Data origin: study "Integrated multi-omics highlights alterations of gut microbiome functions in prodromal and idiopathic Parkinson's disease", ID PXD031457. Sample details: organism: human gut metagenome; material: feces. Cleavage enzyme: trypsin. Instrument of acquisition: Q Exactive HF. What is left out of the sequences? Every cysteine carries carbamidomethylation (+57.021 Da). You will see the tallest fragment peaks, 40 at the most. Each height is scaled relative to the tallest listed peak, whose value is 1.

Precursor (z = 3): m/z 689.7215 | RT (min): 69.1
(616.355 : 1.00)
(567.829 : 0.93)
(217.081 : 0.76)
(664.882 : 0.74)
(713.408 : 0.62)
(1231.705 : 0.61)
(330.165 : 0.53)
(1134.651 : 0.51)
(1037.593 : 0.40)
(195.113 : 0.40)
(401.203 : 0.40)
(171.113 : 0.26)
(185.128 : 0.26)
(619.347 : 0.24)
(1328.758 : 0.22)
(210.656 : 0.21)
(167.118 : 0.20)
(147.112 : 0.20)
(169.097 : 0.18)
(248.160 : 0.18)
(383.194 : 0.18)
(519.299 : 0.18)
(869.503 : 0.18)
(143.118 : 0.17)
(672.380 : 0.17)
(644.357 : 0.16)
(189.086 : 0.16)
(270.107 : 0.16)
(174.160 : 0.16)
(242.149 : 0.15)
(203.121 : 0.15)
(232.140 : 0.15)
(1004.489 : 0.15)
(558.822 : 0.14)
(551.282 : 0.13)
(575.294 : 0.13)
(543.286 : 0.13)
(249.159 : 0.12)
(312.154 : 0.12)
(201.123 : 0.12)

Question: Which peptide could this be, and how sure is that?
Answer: SEIAVAAPPPPPAPKPEVATK, 0.99

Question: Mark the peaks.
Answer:
616.355: y12 2+
567.829: y11 2+
217.081: b2
664.882: y13 2+
713.408: y14 2+
1231.705: y12
330.165: b3
1134.651: y11
1037.593: y10
195.113: internal-PP
401.203: b4
171.113: internal-AV
185.128: internal-IA
1328.758: y13
167.118: internal-PP-CO
147.112: y1
169.097: internal-AP
248.160: y2
383.194: b4-H2O
519.299: y10 2+
869.503: y8
143.118: internal-AV-CO
644.357: y6
189.086: a2
242.149: internal-AVA
558.822: y11-H2O 2+
312.154: b3-H2O
201.123: y4-NH3 2+

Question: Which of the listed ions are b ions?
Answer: b2, b3 and b4.

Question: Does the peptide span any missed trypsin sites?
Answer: None present.

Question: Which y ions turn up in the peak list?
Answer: y1, y2, y6, y8, y10, y11, y12, y13 and y14.

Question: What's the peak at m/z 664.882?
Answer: The ion at m/z 664.882 is y13 2+, corresponding to the last 13 residues (PPPPAPKPEVATK), charge 2+.